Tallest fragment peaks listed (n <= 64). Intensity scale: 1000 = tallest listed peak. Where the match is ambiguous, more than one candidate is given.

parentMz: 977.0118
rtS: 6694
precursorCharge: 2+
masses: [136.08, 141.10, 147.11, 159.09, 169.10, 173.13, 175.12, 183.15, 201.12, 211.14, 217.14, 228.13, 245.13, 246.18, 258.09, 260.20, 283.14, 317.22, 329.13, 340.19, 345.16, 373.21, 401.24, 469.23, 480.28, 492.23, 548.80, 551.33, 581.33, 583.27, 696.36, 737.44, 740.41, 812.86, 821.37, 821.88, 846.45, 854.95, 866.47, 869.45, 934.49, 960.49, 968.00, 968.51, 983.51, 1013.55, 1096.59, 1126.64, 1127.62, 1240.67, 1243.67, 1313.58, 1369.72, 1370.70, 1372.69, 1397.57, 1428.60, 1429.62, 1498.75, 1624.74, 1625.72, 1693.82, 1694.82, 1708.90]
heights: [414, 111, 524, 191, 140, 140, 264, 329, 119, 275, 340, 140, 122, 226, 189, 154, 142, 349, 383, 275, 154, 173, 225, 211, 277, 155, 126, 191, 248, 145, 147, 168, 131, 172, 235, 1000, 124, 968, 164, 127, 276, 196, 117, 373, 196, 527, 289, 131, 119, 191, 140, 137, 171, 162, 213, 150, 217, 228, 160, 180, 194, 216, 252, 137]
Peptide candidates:
- MLPLEENIFETYGIKR | 0.99
Chemical formula: C89H141N21O26S
Theoretical neutral mass: 1952.0077 Da
Explained intensity: 34%
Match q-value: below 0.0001
Measured neutral mass: 1952.009 Da
Order taken from the database: M1-L2, P3-L4, T11-K15
Annotation: 136.08 is immonium Y | 175.12 is y1+ | 217.14 is a2+ | 245.13 is b2+ | 340.19 is internal PLE | 469.23 is internal PLEE | 583.27 is internal PLEEN | 696.36 is internal PLEENI | 737.44 is y6+ | 846.45 is y14-NH3++ | 854.95 is y14++ | 866.47 is y7+ | 968.00 is parent-H2O++ | 968.51 is parent-NH3++ | 1013.55 is y8+ | 1126.64 is y9+ | 1240.67 is y10+ | 1369.72 is y11+ | 1498.75 is y12+ | 1708.90 is y14+

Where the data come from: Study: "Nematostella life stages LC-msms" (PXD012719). Taxonomy: Nematostella vectensis. Cleaved with trypsin. Spectra were acquired by HCD fragmentation; the instrument was Q Exactive.